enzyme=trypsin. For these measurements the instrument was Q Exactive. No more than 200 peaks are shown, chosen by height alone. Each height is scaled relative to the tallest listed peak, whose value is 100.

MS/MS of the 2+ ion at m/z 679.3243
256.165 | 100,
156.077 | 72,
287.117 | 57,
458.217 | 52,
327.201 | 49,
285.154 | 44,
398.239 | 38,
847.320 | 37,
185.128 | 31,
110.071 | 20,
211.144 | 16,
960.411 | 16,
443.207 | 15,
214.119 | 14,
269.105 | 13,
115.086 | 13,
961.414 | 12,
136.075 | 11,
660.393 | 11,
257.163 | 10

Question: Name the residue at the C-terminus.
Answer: Histidine [H].

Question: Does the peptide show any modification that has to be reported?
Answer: No reportable modification.

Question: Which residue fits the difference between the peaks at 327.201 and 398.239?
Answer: Here the gap is 71.038, a match for alanine (A) with its residue mass of 71.037.

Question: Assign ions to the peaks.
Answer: 110.071 is H immonium; 115.086 is a2; 156.077 is y1; 185.128 is internal AI; 256.165 is b3; 269.105 is y2-H2O; 287.117 is y2; 327.201 is b4; 398.239 is b5; 443.207 is y4; 847.320 is y8; 960.411 is y9; 961.414 is y9 13C

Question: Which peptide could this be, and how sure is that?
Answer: AAIAALSDSDGVMH, probability 99%

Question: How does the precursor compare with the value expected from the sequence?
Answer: theoretical_mz=679.3245; error=-0.2 ppm.

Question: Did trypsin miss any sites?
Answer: Missed cleavages: none.

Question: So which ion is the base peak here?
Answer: m/z 256.165, ion b3, the first 3 residues (AAI), charge 1+.